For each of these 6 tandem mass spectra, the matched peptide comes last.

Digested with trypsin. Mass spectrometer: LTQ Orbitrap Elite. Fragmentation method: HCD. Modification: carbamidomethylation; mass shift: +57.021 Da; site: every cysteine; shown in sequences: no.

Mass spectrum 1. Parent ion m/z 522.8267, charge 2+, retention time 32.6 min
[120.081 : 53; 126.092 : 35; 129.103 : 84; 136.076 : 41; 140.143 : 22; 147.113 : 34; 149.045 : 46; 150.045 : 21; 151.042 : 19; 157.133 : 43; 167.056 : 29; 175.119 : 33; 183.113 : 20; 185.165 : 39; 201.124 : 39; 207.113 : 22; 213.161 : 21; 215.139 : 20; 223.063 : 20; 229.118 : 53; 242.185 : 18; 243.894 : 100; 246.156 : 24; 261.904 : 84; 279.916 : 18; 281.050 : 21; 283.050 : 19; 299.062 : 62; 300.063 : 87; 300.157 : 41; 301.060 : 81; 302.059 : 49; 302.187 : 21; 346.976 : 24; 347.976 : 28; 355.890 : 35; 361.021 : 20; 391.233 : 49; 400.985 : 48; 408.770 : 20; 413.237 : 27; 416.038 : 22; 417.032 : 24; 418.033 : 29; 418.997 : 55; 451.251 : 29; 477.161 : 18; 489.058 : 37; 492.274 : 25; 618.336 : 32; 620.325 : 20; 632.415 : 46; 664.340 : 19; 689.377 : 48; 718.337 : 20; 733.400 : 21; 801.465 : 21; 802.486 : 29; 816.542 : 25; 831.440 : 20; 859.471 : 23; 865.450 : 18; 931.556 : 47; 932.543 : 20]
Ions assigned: y1 147.11 | y3 391.23 | y5 632.42 | y7 816.54 | y7^2+ 408.77 | y8 931.56 | b2 229.12 | b3 300.16 | b4 413.24 | y1-H2O 129.10 | a2 201.12 | immonium F 120.08
Best match: IDAIIKPFK (confidence 99%)
PTMs: none | Error: +0.9 ppm | Intensity explained: 23% | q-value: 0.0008 | Residues the ladder does not order: I5-K6, P7-F8

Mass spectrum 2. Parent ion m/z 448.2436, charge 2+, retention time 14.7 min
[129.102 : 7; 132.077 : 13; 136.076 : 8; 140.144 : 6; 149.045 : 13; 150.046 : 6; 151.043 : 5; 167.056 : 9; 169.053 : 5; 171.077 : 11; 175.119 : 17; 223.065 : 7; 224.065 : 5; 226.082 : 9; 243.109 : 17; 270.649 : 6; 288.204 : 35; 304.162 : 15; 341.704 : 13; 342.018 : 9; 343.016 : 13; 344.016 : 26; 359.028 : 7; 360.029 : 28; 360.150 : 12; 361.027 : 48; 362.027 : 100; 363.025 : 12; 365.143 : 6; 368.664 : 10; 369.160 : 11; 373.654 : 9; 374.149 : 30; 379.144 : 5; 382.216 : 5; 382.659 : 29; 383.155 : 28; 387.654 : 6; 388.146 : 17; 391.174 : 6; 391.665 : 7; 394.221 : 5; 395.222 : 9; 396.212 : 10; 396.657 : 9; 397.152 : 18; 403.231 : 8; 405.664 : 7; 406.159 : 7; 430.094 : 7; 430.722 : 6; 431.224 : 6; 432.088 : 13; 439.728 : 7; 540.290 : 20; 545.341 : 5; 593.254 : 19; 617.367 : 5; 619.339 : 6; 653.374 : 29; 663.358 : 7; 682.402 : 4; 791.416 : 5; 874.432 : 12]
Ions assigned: y1 175.12 | y2 288.20 | y3 403.23 | y4 540.29 | y4^2+ 270.65 | y5 653.37 | b2 243.11 | y6-H2O^2+ 382.22 | b2-NH3 226.08 | parent-NH3^2+ 439.73
Best match: NQLHDLR (confidence 99%)
PTMs: none | Error: +6.1 ppm | Intensity explained: 18% | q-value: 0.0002 | Residues the ladder does not order: N1-Q2

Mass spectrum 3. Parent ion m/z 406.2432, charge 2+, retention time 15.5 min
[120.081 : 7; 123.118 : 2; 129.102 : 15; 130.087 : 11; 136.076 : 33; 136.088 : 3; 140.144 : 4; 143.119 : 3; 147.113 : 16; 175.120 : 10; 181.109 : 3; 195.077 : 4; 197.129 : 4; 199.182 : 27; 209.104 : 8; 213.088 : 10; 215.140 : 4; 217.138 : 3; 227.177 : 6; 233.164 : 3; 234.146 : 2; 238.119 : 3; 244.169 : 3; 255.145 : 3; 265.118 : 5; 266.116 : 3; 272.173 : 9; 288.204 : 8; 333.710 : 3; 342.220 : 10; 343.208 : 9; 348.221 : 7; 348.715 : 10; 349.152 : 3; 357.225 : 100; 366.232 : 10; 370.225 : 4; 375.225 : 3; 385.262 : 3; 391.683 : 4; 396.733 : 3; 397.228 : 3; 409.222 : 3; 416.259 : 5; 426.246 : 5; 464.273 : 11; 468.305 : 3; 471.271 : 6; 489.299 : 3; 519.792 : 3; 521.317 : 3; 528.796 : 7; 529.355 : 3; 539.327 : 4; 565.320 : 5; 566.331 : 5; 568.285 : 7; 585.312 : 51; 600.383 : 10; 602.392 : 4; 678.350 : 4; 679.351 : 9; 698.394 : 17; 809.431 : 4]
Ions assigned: y1 175.12 | y2 272.17 | y3 343.21 | y4 471.27 | y5 585.31 | y6 698.39 | b2 227.18 | y2-NH3 255.15 | y5-NH3 568.29 | a2 199.18
Best match: LLNQAPR (confidence 99%)
PTMs: none | Error: +0.8 ppm | Intensity explained: 26% | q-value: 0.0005 | Residues the ladder does not order: none

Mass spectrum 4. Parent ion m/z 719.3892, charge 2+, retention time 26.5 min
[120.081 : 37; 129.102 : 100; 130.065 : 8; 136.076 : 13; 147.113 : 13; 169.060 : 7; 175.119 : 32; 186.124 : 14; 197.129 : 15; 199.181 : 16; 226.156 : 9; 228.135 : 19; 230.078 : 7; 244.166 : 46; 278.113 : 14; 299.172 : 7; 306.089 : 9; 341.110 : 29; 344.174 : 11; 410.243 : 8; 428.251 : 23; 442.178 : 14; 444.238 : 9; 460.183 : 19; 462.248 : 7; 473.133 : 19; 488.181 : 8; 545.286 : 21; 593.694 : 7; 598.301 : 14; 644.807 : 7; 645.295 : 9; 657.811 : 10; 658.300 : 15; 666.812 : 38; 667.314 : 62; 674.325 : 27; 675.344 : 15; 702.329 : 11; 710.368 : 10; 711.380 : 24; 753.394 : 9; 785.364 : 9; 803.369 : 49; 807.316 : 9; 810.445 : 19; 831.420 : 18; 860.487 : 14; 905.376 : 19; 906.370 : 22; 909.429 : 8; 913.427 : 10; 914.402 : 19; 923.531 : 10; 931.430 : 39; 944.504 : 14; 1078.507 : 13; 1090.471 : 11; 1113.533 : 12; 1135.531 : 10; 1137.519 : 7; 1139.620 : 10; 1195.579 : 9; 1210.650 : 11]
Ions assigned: y1 147.11 | y5 598.30 | y6 711.38 | y7 810.45 | y8 923.53 | y10 1139.62 | y11 1210.65 | b2 228.14 | b3 299.17 | y1-H2O 129.10 | b7-NH3 710.37
Best match: LNADTLVIADHQK (confidence 90%)
PTMs: none | Error: +1.0 ppm | Intensity explained: 21% | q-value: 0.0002 | Residues the ladder does not order: L1-N2, D4-T5, A9-Q12

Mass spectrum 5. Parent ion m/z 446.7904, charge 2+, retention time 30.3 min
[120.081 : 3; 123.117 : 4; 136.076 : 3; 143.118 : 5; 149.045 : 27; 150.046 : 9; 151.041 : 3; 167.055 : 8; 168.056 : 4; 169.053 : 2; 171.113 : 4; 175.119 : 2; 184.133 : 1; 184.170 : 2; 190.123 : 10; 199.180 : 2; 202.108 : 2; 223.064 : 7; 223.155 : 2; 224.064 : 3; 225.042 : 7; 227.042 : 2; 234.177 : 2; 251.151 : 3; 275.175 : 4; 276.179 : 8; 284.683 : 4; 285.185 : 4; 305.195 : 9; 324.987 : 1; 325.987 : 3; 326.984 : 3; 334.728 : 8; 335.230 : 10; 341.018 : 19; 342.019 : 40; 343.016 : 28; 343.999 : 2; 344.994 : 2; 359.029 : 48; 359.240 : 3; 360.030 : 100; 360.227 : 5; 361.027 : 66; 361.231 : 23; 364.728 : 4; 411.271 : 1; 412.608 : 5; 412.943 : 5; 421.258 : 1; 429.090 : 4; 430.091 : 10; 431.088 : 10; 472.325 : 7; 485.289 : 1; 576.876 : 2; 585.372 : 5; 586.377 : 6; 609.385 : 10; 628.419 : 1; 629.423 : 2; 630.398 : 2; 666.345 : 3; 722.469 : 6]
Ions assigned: y1 175.12 | y3 359.24 | y4 472.33 | y5 609.39 | y5^2+ 305.20 | y6 722.47 | y7^2+ 411.27 | b2 171.11 | b4 421.26 | a2 143.12
Best match: AVLHIALR (confidence 90%)
PTMs: none | Error: +0.9 ppm | Intensity explained: 8% | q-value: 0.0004 | Residues the ladder does not order: A6-L7

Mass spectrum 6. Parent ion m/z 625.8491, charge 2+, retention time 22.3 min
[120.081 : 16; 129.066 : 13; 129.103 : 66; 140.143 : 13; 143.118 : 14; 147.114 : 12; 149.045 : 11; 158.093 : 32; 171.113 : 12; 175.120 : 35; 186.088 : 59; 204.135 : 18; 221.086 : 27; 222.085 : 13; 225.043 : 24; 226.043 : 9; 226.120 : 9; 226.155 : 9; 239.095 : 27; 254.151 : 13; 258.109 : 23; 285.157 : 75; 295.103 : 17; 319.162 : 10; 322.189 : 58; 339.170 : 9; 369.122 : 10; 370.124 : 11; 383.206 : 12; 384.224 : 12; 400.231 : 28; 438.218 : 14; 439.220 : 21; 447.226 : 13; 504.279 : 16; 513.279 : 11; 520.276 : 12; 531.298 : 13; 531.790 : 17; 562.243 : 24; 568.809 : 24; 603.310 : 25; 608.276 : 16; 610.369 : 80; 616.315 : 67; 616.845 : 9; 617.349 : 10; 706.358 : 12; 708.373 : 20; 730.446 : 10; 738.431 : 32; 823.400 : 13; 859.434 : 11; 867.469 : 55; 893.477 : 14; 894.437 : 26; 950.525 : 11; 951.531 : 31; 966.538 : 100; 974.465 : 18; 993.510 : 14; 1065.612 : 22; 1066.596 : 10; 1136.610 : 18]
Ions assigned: y1 175.12 | y3 400.23 | y5 610.37 | y6 738.43 | y7 867.47 | y8 966.54 | y9 1065.61 | b2 186.09 | b3 285.16 | b4 384.22 | y3-NH3 383.21 | a2 158.09 | parent-H2O^2+ 616.85 | parent-H2O^2+ isotope 617.35
Best match: NAVVEQPLPQR (confidence 99%)
PTMs: none | Error: +4.6 ppm | Intensity explained: 38% | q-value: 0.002 | Residues the ladder does not order: N1-A2, P7-L8, P9-Q10